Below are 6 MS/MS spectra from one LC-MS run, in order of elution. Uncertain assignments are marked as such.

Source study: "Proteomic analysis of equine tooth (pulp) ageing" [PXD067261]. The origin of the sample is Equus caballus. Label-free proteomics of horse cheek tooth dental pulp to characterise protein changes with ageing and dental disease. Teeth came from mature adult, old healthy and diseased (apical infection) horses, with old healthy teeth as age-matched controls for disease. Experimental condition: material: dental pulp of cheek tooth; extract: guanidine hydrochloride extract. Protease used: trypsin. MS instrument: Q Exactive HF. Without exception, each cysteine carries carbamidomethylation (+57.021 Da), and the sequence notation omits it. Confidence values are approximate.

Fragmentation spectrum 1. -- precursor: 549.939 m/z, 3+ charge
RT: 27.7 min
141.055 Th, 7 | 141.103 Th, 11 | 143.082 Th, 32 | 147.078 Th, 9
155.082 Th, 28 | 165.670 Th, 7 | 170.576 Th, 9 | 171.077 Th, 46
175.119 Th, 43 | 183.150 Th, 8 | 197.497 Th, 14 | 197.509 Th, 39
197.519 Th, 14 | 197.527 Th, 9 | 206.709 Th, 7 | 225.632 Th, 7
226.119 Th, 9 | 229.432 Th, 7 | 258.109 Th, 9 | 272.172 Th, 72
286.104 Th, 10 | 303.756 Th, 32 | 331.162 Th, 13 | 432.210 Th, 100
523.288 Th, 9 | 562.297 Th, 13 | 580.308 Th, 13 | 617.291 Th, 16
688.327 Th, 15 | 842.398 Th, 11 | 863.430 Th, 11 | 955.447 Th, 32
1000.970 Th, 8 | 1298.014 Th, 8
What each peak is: 155.082: b2, 226.119: int. GPA, 286.104: int. P[Oxidation]GD, 432.210: y4, 523.288: b6, 562.297: b7-H2O, 580.308: b7, 617.291: y6, 688.327: y7, 842.398: y9, 863.430: b10, 955.447: y10
Match: GPTGPIGP[Oxidation]P[Oxidation]GPAGQP[Oxidation]GDK
Match probability: 75%
Neutral mass: 1646.795 Da

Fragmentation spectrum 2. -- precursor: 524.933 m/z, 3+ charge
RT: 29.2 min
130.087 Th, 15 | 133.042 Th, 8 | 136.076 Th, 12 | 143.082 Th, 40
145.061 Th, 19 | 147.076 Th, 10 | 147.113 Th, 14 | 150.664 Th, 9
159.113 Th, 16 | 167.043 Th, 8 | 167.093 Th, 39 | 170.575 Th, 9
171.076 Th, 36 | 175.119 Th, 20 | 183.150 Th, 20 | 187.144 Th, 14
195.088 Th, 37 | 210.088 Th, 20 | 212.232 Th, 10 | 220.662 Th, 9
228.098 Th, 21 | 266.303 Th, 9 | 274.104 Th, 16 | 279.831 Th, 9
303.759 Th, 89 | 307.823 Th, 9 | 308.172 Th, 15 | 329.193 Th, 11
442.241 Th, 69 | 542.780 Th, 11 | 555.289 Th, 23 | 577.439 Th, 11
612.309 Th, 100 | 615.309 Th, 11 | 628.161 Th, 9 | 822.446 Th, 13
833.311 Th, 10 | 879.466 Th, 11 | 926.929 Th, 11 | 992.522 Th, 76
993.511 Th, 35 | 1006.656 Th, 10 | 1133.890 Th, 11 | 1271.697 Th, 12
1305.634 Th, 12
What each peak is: 145.061: a2, 175.119: y1, 274.104: b3, 308.172: int. LGH, 329.193: y3, 442.241: y4, 555.289: y5, 612.309: y6, 822.446: y8, 879.466: y9, 992.522: y10
Match: DGTLGHP[Oxidation]GPIGP[Oxidation]P[Oxidation]GPR
Match probability: 75%
Neutral mass: 1571.777 Da

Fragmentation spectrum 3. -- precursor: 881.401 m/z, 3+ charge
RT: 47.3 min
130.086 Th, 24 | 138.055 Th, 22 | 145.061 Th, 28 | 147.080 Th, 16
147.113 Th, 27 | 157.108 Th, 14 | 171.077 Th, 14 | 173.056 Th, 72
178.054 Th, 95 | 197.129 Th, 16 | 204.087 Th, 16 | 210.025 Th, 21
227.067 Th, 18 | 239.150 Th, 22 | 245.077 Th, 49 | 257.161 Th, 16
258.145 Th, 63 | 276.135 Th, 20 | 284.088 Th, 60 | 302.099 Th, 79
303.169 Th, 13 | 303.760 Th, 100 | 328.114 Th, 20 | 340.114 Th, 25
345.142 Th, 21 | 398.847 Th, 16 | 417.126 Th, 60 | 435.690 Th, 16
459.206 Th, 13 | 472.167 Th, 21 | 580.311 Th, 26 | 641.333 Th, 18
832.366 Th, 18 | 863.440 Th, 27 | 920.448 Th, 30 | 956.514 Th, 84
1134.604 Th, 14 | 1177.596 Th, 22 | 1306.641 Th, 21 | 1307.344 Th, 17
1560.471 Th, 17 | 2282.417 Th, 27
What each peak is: 130.086: y1-NH3, 145.061: a2, 147.113: y1, 173.056: b2, 257.161: y2-H2O, 258.145: y2-NH3, 284.088: b3-H2O, 302.099: b3, 345.142: int. TQD, 417.126: b4, 580.311: y5, 920.448: y9, 1177.596: y11, 1306.641: y12
Match: DGEDVTQDTEFVETRPAGDGTFQK
Match probability: 85%
Modifications: none
Formula: C111H168N30O45
Neutral mass: 2641.181 Da

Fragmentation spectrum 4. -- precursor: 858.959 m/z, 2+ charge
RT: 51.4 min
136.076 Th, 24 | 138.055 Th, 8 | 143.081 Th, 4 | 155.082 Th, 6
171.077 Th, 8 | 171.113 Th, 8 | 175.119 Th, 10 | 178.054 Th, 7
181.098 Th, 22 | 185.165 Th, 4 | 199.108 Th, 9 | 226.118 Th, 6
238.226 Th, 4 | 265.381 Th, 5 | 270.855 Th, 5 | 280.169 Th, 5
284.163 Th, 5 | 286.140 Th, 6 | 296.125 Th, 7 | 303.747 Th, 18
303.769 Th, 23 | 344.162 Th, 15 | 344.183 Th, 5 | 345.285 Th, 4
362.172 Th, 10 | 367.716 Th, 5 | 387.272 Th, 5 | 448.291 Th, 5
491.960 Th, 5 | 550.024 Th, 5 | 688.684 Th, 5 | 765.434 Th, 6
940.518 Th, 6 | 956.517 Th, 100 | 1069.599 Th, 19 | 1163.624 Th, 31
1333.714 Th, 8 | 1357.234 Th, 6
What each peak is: 136.076: Imm-Y, 171.113: b2, 175.119: y1, 181.098: int. PT-H2O, 199.108: int. PT, 286.140: b3, 344.162: int. PTY-H2O, 362.172: int. PTY, 387.272: y3, 956.517: y8, 1069.599: y9, 1333.714: y11
Match: VADPTYLPTQQDVLR at M+1
Match probability: 99%
Modifications: none
Formula: C76H122N20O25
Neutral mass: 1715.903 Da (M+1 peak)

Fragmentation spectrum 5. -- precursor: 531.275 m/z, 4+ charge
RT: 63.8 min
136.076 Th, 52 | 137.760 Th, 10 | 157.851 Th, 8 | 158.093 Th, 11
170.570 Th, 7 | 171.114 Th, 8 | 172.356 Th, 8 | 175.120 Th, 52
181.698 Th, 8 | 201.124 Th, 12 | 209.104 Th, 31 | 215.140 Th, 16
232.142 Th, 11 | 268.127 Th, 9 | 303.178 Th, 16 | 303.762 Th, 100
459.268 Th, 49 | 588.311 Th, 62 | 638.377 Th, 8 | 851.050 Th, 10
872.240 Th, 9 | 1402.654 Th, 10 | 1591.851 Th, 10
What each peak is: 158.093: y1-NH3, 171.114: int. VA, 175.120: y1, 209.104: b2, 232.142: y2, 303.178: y3, 459.268: y5, 588.311: y6
Match: HAAEVARDNLVEEVEGVAGR at M+1
Match probability: 90%
Modifications: none
Formula: C88H145N29O32
Neutral mass: 2121.071 Da (M+1 peak)

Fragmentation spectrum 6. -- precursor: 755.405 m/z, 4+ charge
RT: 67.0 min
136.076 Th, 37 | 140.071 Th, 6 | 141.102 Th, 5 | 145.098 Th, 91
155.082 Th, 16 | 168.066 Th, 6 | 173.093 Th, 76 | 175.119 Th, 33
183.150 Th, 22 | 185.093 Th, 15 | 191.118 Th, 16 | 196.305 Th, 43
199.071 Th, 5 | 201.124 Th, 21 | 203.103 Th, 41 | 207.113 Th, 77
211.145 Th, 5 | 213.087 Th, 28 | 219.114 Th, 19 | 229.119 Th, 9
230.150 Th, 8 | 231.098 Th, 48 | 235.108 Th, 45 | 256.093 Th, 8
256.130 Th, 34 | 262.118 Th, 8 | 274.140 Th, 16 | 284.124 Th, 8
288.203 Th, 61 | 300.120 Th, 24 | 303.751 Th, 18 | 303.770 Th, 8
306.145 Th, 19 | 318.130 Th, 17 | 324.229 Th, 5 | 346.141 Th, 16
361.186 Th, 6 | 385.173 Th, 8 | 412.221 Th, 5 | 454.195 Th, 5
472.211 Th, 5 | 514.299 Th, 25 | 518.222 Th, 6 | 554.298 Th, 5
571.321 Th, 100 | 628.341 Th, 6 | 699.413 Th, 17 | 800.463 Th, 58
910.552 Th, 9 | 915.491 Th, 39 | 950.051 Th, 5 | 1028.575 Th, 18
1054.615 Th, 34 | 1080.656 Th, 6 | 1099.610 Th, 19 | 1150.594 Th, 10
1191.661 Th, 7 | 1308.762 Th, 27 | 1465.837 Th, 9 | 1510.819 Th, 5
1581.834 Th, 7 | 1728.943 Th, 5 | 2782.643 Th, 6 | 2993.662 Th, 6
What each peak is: 136.076: Imm-Y, 145.098: a2, 155.082: b2-H2O, 173.093: b2, 175.119: y1, 183.150: int. PI-CO, 185.093: int. DP-CO, 191.118: int. FA-CO, 201.124: int. LD-CO, 203.103: int. TE-CO, 207.113: int. SF-CO, 211.145: int. PI, 213.087: int. DP, 219.114: int. FA, 229.119: int. LD, 230.150: int. TK, 231.098: int. TE, 235.108: int. SF, 256.130: b3-H2O, 274.140: b3, 284.124: int. GPE, 288.203: y2, 300.120: int. SDP, 306.145: int. SFA, 318.130: int. TES, 324.229: int. PIL, 385.173: b4-H2O, 412.221: int. KGPE, 514.299: y4, 554.298: y5-NH3, 571.321: y5, 699.413: y6, 800.463: y7, 915.491: y8, 1028.575: y9, 1054.615: y19(2+), 1099.610: y10, 1465.837: y14
Match: TATESFASDPILYRPVAVALDTKGPEIR at M+1
Match probability: 85%
Modifications: none
Formula: C135H217N35O43
Neutral mass: 3017.591 Da (M+1 peak)